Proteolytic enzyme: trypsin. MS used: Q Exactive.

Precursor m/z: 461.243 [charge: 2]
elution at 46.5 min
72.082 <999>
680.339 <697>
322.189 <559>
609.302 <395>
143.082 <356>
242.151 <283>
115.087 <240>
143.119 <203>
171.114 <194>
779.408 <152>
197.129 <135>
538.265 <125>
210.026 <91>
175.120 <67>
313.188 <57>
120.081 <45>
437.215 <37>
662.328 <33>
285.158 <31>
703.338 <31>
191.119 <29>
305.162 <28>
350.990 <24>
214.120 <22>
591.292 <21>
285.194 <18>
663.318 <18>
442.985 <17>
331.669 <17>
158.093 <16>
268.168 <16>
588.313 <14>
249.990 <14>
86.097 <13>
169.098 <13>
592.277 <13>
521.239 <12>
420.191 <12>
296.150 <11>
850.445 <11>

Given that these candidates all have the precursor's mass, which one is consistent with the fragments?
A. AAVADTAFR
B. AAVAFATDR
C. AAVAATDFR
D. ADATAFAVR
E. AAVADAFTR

C = AAVAATDFR.

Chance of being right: 99%
Peak identities:
| m/z | ion |
|---|---|
| 72.082 | imm(V) |
| 680.339 | y(6) |
| 322.189 | y(2) |
| 609.302 | y(5) |
| 143.082 | b(2) |
| 242.151 | b(3) |
| 115.087 | a(2) |
| 143.119 | internal AV-CO |
| 171.114 | internal AV |
| 779.408 | y(7) |
| 538.265 | y(4) |
| 175.120 | y(1) |
| 313.188 | b(4) |
| 120.081 | imm(F) |
| 437.215 | y(3) |
| 662.328 | y(6)-H2O |
| 305.162 | y(2)-NH3 |
| 591.292 | y(5)-H2O |
| 285.194 | a(4) |
| 663.318 | y(6)-NH3 |
| 331.669 | y(6)-H2O++ |
| 158.093 | y(1)-NH3 |
| 592.277 | y(5)-NH3 |
| 521.239 | y(4)-NH3 |
| 420.191 | y(3)-NH3 |
| 296.150 | y(5)-H2O++ |
| 850.445 | y(8) |